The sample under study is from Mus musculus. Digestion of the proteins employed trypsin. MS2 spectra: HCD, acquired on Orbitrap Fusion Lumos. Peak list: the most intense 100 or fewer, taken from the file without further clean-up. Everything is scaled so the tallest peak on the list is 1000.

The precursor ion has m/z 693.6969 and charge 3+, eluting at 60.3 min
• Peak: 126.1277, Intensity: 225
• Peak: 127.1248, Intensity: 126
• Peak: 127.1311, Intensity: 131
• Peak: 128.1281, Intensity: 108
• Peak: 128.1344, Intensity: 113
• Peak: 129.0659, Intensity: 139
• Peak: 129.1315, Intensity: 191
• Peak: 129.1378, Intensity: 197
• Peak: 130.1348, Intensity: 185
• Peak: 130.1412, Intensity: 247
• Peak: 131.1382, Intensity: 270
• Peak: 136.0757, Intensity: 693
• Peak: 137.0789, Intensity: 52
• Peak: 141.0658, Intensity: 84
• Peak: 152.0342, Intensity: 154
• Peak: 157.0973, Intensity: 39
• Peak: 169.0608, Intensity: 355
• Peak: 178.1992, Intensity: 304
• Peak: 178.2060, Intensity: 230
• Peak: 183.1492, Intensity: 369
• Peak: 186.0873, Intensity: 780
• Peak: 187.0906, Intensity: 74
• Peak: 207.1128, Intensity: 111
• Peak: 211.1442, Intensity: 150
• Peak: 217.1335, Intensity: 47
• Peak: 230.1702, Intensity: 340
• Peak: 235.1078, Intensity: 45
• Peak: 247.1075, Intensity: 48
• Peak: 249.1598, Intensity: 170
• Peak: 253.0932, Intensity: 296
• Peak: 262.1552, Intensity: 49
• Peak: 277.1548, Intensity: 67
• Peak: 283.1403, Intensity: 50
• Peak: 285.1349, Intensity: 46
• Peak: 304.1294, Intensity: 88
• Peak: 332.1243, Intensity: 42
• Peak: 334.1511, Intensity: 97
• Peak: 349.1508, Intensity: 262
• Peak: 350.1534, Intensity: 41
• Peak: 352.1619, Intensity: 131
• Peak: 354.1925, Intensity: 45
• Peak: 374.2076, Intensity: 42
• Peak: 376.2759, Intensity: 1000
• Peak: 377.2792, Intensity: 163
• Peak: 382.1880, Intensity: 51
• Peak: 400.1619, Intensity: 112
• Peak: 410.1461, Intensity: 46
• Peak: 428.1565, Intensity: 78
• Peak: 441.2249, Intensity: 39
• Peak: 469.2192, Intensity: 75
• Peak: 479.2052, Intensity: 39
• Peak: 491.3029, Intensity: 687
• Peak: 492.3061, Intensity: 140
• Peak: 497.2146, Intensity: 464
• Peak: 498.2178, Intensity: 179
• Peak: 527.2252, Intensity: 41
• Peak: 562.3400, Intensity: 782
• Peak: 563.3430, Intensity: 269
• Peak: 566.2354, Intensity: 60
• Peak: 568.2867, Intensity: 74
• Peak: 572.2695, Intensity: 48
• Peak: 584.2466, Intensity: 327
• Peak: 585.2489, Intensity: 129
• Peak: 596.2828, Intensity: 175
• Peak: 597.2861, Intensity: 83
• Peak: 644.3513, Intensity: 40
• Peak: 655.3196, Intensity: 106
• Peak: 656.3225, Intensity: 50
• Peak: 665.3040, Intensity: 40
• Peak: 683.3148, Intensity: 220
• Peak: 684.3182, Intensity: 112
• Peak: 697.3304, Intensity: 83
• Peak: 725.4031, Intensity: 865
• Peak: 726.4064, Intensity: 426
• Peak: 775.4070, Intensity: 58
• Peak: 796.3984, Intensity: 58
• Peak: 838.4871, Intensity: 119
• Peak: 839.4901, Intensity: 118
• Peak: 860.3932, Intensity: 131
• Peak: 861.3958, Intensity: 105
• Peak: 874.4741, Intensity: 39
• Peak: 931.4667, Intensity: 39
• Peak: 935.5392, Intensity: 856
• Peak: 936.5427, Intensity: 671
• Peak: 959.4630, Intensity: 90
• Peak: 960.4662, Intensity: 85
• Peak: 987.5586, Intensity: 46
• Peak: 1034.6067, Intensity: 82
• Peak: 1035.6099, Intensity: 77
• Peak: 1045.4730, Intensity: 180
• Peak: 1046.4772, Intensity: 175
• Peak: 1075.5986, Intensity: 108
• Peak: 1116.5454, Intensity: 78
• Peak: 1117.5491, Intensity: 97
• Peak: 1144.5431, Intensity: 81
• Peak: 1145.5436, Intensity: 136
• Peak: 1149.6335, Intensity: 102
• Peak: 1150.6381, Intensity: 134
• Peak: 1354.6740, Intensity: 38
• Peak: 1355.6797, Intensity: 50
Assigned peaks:
* 376.2759 = y1
* 491.3029 = y2
* 562.3400 = y3
* 725.4031 = y4
* 838.4871 = y5
* 935.5392 = y6
* 1034.6067 = y7
* 1149.6335 = y8
* 186.0873 = b2
* 349.1508 = b3
* 1045.4730 = b9
* 1144.5431 = b10
* 1354.6740 = b12
* 169.0608 = b2-NH3
* 332.1243 = b3-NH3
* 1116.5454 = a10
* 183.1492 = int. PI-CO
* 207.1128 = int. YA-CO
* 211.1442 = int. PI
* 235.1078 = int. YA
* 249.1598 = int. YI-CO
* 253.0932 = int. HD
* 277.1548 = int. YI
* 285.1349 = int. FH
* 352.1619 = int. HDV
* 374.2076 = int. PIY
* 382.1880 = int. PFH
* 400.1619 = int. FHD
* 469.2192 = int. SPFH
* 497.2146 = int. PFHD
* 596.2828 = int. PFHDV
* 136.0757 = imm. Y
* 230.1702 = intact tag
* 126.1277 = tag reporter
* 127.1248 = tag reporter
* 127.1311 = tag reporter
* 128.1281 = tag reporter
* 128.1344 = tag reporter
* 129.1315 = tag reporter
* 129.1378 = tag reporter
* 130.1348 = tag reporter
* 130.1412 = tag reporter
* 131.1382 = tag reporter
* 137.0789 = imm. Y iso1
* 187.0906 = b2 iso1
* 350.1534 = b3 iso1
* 377.2792 = y1 iso1
* 492.3061 = y2 iso1
* 498.2178 = int. PFHD iso1
* 563.3430 = y3 iso1
* 597.2861 = int. PFHDV iso1
* 726.4064 = y4 iso1
* 839.4901 = y5 iso1
* 936.5427 = y6 iso1
* 1035.6099 = y7 iso1
* 1046.4772 = b9 iso1
* 1117.5491 = a10 iso1
* 1150.6381 = y8 iso1
* 1355.6797 = b12 iso1
Candidates:
* GQYISPFHDVPIYADK[+229.1629], probability 99%
PTMs: a TMT 6/10/11-plex tag on K16
Elemental formula: C95[13C]4H144N21[15N]O27
Mass error: +0.6 ppm
Bond coverage: 10 of 15
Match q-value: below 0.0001
Organism: Mus musculus
Observed mass: 2078.069 Da